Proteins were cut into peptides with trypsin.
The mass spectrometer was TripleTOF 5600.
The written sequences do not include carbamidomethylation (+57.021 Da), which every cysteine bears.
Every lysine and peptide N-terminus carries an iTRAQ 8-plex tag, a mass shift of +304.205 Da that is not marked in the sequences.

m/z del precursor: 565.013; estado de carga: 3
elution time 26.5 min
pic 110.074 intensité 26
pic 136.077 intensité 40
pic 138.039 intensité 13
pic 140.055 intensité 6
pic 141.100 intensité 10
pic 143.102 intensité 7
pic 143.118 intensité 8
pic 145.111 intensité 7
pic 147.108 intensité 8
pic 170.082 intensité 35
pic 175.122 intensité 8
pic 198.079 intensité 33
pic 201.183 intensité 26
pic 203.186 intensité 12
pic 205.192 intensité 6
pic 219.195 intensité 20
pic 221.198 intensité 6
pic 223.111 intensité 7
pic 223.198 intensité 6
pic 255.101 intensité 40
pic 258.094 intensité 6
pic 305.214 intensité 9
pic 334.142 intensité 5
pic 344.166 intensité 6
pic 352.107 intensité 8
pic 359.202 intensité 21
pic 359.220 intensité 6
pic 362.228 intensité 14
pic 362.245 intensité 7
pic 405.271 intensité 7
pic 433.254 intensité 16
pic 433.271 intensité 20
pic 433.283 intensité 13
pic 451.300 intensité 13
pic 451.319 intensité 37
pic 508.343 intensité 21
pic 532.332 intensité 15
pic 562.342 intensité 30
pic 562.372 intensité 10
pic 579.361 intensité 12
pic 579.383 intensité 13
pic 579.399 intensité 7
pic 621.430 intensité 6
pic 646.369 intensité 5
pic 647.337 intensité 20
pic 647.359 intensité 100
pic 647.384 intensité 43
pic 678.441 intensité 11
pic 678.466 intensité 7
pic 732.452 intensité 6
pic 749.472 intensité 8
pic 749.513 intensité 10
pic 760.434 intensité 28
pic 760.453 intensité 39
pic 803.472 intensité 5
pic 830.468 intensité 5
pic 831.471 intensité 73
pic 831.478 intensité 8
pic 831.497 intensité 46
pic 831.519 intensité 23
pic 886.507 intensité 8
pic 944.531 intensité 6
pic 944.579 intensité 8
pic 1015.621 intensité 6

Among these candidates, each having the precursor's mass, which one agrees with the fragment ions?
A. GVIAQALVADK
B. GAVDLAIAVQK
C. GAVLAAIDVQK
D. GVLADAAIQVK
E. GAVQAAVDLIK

Candidate B: GAVDLAIAVQK. In terms of matched b and y ions, the counts are 2 for A, 12 for B, 7 for C, 6 for D and 4 for E.

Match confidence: near certain
Peak annotations: 647.359 b4, 831.497 b6, 760.453 b5, 451.319 y1, 562.342 y2-17, 433.271 b2, 532.332 b3, 362.228 b1, 579.383 y2, 678.441 y3, 305.214 tag ion, 749.472 y4, 944.579 b7, 405.271 a2, 732.452 y4-17, 1015.621 b8